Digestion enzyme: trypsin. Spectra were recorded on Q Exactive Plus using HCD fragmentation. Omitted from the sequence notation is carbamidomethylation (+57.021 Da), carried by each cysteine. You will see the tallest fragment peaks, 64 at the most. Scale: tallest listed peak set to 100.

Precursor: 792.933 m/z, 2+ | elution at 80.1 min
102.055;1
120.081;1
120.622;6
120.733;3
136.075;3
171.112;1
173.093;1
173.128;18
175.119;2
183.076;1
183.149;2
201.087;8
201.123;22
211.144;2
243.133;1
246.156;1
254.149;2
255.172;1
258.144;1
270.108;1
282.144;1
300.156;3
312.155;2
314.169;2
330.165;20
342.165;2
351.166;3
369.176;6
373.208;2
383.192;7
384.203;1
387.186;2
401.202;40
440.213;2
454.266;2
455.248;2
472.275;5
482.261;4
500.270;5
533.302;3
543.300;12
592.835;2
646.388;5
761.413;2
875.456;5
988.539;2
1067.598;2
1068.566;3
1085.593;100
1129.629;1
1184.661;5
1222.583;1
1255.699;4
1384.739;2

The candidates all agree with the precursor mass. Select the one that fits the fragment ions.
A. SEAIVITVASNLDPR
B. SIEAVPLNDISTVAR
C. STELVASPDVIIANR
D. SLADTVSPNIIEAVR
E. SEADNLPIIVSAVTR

Option: B; peptide: SIEAVPLNDISTVAR. Matched fragment ions of the b and y series: 7 for A, 17 for B, 1 for C, 4 for D and 2 for E.

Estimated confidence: 0.99
Peak identities: y1 +R 175.119, y2 +A 246.156, y5 +STV 533.302, y6 +I 646.388, y7 +D 761.413, y8 +N 875.456, y9 +L 988.539, y10 +P 1085.593, y10 2+ 543.300, y11 +V 1184.661, y11 2+ 592.835, y12 +A 1255.699, y13 +E 1384.739, b2 +SI 201.123, b3 +E 330.165, b4 +A 401.202, b5 +V 500.270, y10-NH3 1068.566, b3-H2O 312.155, b4-H2O 383.192, b5-H2O 482.261, a2 173.128, a4 373.208, a5 472.275, internal-AV 171.112, internal-EA-CO 173.093, internal-EA-H2O 183.076, internal-PL-CO 183.149, internal-EA 201.087, internal-PL 211.144, internal-IE 243.133, internal-EAV-H2O 282.144, internal-EAV 300.156, internal-IEA 314.169, internal-PLND 440.213, imm. E 102.055